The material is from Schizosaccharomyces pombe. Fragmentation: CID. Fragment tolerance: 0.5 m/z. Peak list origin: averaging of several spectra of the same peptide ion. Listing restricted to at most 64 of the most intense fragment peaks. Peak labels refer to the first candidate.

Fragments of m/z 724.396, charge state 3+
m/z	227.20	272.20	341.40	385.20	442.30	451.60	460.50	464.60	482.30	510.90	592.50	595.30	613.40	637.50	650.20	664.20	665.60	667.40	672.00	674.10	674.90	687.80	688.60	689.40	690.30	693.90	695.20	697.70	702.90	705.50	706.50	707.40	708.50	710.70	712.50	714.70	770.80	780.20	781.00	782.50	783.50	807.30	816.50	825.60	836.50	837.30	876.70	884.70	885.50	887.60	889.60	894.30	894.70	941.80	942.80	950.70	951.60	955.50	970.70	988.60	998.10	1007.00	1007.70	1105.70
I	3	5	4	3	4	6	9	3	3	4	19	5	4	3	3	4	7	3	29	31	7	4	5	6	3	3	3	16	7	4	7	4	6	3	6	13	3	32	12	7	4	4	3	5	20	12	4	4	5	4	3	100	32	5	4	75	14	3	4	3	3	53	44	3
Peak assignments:
782.50,y7
460.50,y8(2+) +H
510.90,y9(2+) +T
592.50,y10(2+) +Y
674.10,y11(2+) +Y
780.20,y13(2+) +LV
836.50,y14(2+) +L
894.30,y15(2+) +D
950.70,y16(2+) +L
1007.00,y17(2+) +L
672.00,y17(3+)
272.20,b3 +SAL
385.20,b4 +L
613.40,b6 +DL
825.60,b8 +LV
988.60,b9 +Y
667.40,y6-H2O
482.30,b5-H2O
595.30,b6-H2O
708.50,b7-H2O
714.70,y12-H2O(2+) or y12-NH3(2+)
783.50,y7 isotope
Peptide: SALLDLLVYYTHPDTKPPK
Assignment confidence: 99%
Next best: n/a
Cleavages seen: 10 of 18
Protein: Pre-mRNA-splicing factor cwf10 (cwf10, O94316)
Protein positions: 155-173
Protein's organism: Schizosaccharomyces pombe
Order taken from the database: S1-A2, L7-V8, P13-K19